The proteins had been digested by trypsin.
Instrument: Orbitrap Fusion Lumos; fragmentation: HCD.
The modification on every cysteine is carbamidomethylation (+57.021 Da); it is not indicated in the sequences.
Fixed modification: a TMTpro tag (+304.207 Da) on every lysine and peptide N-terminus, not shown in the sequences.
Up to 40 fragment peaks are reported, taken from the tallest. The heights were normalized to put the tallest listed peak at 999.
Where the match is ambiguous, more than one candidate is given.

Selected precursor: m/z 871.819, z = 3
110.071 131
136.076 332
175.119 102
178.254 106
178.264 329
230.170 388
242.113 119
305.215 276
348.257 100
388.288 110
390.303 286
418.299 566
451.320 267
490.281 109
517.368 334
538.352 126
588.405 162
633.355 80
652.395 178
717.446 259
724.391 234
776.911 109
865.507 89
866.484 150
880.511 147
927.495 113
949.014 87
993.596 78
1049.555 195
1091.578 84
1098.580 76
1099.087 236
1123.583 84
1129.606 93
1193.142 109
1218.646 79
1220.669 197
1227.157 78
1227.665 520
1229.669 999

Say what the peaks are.
451.320: y1 +K, 538.352: y2 +S, 652.395: y3 +N, 865.507: y5 +NV, 1123.583: y7 +EE, 949.014: y14^2, 1098.580: y17^2 +VAE, 418.299: b1 +I, 517.368: b2 +V, 588.405: b3 +A, 717.446: b4 +E, 880.511: b5 +Y, 993.596: b6 +L, 390.303: a1, 136.076: imm(Y), 305.215: cleaved tag

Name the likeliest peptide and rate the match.
IVAEYLNGAVREENVNSK
Estimated confidence: almost certain, 99%